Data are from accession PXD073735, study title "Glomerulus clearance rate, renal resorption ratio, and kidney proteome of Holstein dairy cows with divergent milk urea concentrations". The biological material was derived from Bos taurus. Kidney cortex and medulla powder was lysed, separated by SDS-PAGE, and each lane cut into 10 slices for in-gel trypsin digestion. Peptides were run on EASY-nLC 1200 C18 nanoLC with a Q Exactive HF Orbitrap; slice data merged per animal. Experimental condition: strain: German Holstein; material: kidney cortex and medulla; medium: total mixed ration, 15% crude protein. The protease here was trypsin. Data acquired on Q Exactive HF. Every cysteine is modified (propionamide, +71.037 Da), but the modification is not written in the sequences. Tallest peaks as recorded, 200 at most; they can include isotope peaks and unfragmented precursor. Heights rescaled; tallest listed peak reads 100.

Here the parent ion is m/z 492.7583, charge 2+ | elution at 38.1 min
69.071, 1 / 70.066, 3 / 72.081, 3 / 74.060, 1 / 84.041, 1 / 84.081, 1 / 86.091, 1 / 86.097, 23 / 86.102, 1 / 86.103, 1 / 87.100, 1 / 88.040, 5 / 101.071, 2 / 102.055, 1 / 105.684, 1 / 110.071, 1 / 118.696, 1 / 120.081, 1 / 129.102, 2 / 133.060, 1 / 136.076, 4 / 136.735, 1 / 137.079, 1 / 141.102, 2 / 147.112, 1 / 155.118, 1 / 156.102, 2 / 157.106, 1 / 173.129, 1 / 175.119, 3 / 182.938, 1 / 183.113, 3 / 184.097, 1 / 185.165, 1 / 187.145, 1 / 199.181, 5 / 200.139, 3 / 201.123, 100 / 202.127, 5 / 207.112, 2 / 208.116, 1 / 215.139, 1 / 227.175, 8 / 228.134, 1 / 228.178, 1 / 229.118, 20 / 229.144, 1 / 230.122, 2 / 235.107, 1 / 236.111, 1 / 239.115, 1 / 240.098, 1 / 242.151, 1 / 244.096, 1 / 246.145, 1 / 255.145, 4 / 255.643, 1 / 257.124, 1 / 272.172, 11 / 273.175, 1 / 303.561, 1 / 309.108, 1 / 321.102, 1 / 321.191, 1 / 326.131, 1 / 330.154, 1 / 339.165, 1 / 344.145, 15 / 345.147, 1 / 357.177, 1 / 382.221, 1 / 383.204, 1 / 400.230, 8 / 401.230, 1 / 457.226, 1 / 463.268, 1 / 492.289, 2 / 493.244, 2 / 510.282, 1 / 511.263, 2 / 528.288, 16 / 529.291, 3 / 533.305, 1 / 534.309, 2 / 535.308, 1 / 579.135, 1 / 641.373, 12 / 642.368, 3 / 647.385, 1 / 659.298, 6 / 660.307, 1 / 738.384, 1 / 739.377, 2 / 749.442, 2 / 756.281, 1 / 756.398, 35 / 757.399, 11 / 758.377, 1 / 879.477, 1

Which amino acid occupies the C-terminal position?
Arginine, i.e. R.

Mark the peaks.
175.12 y1; 272.17 y2; 400.23 y3; 528.29 y4; 641.37 y5; 321.19 y5(2+); 756.40 y6; 229.12 b2; 344.15 b3; 457.23 b4; 157.11 y1-H2O; 255.15 y2-NH3; 382.22 y3-H2O; 383.20 y3-NH3; 511.26 y4-NH3; 738.38 y6-H2O; 739.38 y6-NH3; 326.13 b3-H2O; 88.04 a1; 201.12 a2; 242.15 int. LQ; 257.12 int. QQ; 357.18 int. DLQ; 70.07 Imm-P; 86.10 Imm-L/I; 101.07 Imm-Q; 87.10 Imm-L/I iso1; 202.13 a2 iso1; 230.12 b2 iso1; 273.18 y2 iso1; 345.15 b3 iso1; 401.23 y3 iso1; 529.29 y4 iso1; 757.40 y6 iso1

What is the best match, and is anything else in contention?
N(deam)IDLQQPR (confidence 0.98)

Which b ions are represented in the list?
b2, b3 and b4.

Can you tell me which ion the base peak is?
Ion: a2. m/z: 201.123. Corresponds to the first 2 residues (NI), charge 1+, minus CO.

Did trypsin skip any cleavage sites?
No missed cleavages.